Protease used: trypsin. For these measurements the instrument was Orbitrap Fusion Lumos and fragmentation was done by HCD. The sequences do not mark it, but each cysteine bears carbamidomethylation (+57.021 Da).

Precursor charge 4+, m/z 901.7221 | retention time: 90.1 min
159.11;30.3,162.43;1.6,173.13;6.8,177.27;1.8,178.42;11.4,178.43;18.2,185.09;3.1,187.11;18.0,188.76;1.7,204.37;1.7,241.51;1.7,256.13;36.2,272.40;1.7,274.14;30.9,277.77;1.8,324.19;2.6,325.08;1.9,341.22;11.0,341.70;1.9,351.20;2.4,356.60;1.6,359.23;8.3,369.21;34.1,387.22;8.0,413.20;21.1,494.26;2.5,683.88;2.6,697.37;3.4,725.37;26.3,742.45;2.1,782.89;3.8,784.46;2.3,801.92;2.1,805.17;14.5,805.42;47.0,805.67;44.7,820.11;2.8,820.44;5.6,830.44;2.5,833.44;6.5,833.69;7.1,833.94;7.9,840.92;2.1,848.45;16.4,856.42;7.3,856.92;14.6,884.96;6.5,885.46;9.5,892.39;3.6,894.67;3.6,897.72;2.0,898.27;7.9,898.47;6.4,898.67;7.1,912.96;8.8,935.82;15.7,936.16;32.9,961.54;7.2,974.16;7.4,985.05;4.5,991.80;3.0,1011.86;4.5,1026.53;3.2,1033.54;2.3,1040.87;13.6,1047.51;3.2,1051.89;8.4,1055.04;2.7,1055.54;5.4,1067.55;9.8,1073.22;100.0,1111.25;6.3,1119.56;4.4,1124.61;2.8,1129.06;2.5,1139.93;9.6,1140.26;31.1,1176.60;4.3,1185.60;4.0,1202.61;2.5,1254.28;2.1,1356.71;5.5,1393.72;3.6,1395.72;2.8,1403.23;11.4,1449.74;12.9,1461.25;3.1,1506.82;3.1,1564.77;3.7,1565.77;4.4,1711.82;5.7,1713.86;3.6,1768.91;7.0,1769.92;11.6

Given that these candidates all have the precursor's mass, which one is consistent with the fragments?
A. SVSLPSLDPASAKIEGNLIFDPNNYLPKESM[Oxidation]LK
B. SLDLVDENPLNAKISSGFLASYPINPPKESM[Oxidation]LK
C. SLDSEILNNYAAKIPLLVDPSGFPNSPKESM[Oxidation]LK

The answer is SVSLPSLDPASAKIEGNLIFDPNNYLPKESM[Oxidation]LK, option A.

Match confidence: 99%
Peak annotations: y29^3 1073.22; b3-18 256.13; b4-18 369.21; y25^3+i 936.16; y31^3+i 1140.26; b3 274.14; a2 159.11; y12^2 725.37; int PSLD 413.20; b2 187.11; y7 848.45; y25^3 935.82; y14^2+i 856.92; y28^3 1040.87; y12 1449.74; y25^2 1403.23; int NLI 341.22; y31^3 1139.93; y15^2 912.96; a4 359.23; b4 387.22; b17^2 833.94; y26^3 974.16; y14^2 856.42; y8 961.54; y30^4+i 833.69; y30^4 833.44; y18^2+i 1055.54; y27^3 1011.86; y13+i 1565.77; y19^2 1119.56; y13^2 782.89; y13 1564.77; y17^2 1026.53; int PS 185.09; y9 1124.61; y18^2 1055.04; b14^2 683.88; y4 494.26; y7-18 830.44; y7-64 784.46